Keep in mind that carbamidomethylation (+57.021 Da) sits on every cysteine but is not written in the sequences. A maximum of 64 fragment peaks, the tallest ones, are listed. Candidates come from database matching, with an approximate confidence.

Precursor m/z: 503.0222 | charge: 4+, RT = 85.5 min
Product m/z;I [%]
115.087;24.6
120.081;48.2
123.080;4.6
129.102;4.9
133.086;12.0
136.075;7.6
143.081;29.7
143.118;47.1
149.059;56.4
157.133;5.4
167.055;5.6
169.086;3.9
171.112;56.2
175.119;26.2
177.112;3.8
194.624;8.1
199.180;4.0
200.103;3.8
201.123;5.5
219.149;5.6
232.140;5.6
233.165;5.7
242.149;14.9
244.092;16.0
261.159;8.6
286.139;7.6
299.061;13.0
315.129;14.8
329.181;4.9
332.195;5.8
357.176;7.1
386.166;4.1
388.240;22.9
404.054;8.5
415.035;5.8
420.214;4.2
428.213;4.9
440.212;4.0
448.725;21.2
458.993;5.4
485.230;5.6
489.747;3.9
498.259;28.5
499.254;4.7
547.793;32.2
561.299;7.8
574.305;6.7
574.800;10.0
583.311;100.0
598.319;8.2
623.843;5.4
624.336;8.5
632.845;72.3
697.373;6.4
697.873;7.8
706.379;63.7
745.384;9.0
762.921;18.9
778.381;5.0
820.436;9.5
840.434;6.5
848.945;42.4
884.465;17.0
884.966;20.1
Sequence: VAAAGDLFVAVVGHQADGRR
Posterior probability: 99%
Chemical formula: C87H141N29O26; Calculated monoisotopic mass: 2008.0603 Da; Bond coverage: 15 of 19; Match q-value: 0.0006; Precursor neutral mass: 2008.060 Da
Annotation: 115.09 internal AA-CO, 120.08 imm F, 143.08 internal AA, 143.12 a2+, 171.11 b2+, 175.12 y1+, 194.62 y3++, 200.10 internal QA, 233.17 internal LF-CO, 242.15 b3+, 244.09 internal AGD, 261.16 internal LF, 286.14 internal GDL, 315.13 internal QAD, 357.18 internal AGDL, 388.24 y3+, 420.21 y7++, 440.21 y8-NH3++, 448.73 y8++, 485.23 b6+, 489.75 y9-NH3++, 498.26 y9++, 547.79 y10++, 574.31 y5+, 574.80 y11-NH3++, 583.31 y11++, 598.32 b7+, 623.84 y12-H2O++, 624.34 y12-NH3++, 632.85 y12++, 697.37 y13-H2O++, 697.87 y13-NH3++, 706.38 y13++, 745.38 b8+, 762.92 y14++, 820.44 y15++, 840.43 y16-NH3++, 848.95 y16++, 884.47 y17++, 884.97 y17++ 13C

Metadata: The protease used was trypsin. MS/MS acquired on Q Exactive HF.